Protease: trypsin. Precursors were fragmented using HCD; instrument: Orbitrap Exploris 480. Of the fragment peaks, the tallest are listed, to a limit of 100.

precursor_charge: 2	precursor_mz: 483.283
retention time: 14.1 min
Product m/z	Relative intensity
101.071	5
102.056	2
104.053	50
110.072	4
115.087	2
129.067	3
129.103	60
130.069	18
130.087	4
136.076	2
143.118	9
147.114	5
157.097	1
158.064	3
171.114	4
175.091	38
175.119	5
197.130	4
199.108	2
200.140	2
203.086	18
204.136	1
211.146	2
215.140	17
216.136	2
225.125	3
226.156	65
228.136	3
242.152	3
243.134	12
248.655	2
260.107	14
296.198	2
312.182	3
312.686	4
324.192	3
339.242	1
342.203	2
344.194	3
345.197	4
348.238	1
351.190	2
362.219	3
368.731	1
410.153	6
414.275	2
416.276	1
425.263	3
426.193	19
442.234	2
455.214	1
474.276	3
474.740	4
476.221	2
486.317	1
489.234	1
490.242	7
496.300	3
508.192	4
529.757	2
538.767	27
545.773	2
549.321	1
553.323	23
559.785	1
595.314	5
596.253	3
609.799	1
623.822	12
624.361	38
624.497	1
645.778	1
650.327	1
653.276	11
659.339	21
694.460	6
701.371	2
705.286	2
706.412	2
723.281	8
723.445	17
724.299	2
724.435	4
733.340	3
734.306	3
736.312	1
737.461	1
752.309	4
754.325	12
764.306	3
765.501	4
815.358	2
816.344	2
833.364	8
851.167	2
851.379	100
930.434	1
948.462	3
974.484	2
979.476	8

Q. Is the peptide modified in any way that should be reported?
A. No, none to report.

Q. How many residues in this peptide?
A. The peptide is 9 residues long.

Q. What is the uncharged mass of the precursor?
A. Mass (neutral) 964.551 Da, computed as (m/z − 1.00728) × 2.

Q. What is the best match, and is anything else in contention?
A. ELVAGALHR (confidence 99%)

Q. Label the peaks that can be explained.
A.
y1+	175.119
y2+	312.182
y3+	425.263
y4+	496.300
y4++	248.655
y5+	553.323
y6+	624.361
y6++	312.686
y7++	362.219
b2+	243.134
b3+	342.203
y7-NH3+	706.412
b2-H2O+	225.125
b3-H2O+	324.192
a1+	102.056
a2+	215.140
prec-H2O++	474.276
imm H	110.072

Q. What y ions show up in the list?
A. y1, y2, y3, y4, y5, y6 and y7.

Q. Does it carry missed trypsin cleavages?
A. Count: 0.

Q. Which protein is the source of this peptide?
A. Sigma-54 dependent transcriptional regulator/response regulator (DVU_0118, Q72FU5, Nitratidesulfovibrio vulgaris), residues 175 to 183.

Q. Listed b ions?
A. b2 and b3.